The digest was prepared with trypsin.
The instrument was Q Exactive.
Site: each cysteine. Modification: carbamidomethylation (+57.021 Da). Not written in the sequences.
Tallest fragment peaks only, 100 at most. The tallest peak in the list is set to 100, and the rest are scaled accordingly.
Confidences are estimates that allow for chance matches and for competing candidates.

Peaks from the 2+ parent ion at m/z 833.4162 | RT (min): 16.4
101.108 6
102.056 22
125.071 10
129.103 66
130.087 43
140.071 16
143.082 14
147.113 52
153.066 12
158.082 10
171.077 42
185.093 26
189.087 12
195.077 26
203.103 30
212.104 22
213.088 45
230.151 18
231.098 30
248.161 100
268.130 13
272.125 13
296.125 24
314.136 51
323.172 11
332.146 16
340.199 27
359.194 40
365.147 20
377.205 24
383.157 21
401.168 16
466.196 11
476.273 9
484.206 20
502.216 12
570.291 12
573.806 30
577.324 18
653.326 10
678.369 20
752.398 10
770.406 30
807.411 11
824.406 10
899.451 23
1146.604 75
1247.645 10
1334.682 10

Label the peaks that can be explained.
- y1, 147.113
- y2, 248.161
- y3, 377.205
- y4, 476.273
- y5, 577.324
- y6, 678.369
- y7, 807.411
- y10, 1146.604
- y10²⁺, 573.806
- y11, 1247.645
- y12, 1334.682
- b2, 231.098
- b3, 332.146
- y1-H2O, 129.103
- y1-NH3, 130.087
- y2-H2O, 230.151
- y3-H2O, 359.194
- b2-H2O, 213.088
- b3-H2O, 314.136
- b4-H2O, 401.168
- b5-H2O, 502.216
- a1, 102.056
- a2, 203.103
- prec-H2O²⁺, 824.406
- TS-H2O internal, 171.077
- TS internal, 189.087
- PN internal, 212.104
- PNK internal, 340.199
- PNKET internal, 570.291
- immonium K, 101.108

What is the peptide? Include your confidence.
  ETTSTPNKETTVETK (very strong)